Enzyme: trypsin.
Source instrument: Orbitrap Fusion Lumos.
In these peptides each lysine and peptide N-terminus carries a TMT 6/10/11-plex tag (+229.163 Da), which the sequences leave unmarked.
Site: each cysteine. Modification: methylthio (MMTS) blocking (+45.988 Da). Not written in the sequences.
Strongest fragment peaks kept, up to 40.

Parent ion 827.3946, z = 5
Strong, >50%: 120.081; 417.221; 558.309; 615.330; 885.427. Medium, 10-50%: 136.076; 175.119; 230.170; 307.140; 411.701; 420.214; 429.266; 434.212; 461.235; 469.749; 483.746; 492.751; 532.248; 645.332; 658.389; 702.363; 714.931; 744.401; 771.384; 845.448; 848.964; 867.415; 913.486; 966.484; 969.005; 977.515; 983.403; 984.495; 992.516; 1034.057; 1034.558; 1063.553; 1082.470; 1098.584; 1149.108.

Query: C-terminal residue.
That is arginine (R).

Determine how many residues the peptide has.
32 residues.

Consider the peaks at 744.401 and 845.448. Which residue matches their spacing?
Observed 101.047, residue mass 101.048, matched to threonine (T).

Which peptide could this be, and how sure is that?
AGAEGSS(+79.97)NVFSMFDQTQIQEFKEAFTVIDQNR (85%); or another sequence or form (15%)

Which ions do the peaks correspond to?
615.330: b5
120.081: immonium F
417.221: y3
558.309: b4
885.427: b8-98
977.515: y14(2+)
1034.558: y15(2+) iso1
645.332: y5
429.266: b3
230.170: intact tag
845.448: y7
1034.057: y15(2+)
969.005: y14-17(2+)
771.384: b7-98
992.516: y8
532.248: y4
913.486: y13(2+)
848.964: y12(2+)
744.401: y6
702.363: b6
983.403: b8
1063.553: y9
984.495: b9-98
175.119: y1
1082.470: b9

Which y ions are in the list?
y1, y3, y4, y5, y6, y7, y8, y9, y12, y13, y14 and y15.

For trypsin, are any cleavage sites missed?
1; cleavage was missed after K22.

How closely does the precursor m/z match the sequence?
Referenced to the computed m/z of 827.4004, the error is -7.0 ppm.